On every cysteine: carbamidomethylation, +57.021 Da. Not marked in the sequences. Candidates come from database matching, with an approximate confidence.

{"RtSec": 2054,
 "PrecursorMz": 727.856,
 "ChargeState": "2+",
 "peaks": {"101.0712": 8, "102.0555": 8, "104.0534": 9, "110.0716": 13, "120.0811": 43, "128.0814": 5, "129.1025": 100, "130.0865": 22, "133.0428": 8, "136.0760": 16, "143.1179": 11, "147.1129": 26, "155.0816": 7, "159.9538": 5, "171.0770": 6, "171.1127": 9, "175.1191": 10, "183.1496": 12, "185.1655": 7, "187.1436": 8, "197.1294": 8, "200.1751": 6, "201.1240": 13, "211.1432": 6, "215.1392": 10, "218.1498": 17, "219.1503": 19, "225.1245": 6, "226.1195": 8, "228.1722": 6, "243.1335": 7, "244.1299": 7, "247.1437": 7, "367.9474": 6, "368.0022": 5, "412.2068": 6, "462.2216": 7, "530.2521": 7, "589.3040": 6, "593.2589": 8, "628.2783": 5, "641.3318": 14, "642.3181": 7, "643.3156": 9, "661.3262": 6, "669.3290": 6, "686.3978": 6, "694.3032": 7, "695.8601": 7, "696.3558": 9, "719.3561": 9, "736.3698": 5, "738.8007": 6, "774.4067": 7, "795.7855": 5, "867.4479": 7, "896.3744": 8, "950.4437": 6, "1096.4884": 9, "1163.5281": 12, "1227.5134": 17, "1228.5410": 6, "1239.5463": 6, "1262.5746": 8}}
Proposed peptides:
1. KVM[Oxidation]SLWTMDEAK (55%)
2. KVMSLWTM[Oxidation]DEAK (40%)
3. KVMSLW[Oxidation]TMDEAK (5%)
Precursor neutral mass: 1453.697 Da
Ion assignments (top candidate): imm E at 102.0555, imm M at 104.0534, y(1)-H2O at 129.1025, y(1)-NH3 at 130.0865, y(1) at 147.1129, a(2) at 200.1751, y(2)-NH3 at 201.1240, b(2)-NH3 at 211.1432, y(2) at 218.1498, b(2) at 228.1722, y(4) at 462.2216, y(5) at 593.2589, y(6) at 694.3032, precursor-CH4SO 2+ at 695.8601, precursor-CH4SO 2+ 13C at 696.3558

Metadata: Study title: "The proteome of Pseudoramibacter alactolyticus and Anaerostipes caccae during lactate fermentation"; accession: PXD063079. Species listed for the study: Anaerostipes caccae and Pseudoramibacter alactolyticus. Recorded for this sample: material: cells; time: mid-exponential phase. The digestion used trypsin. Fragmentation: HCD; instrument: Q Exactive.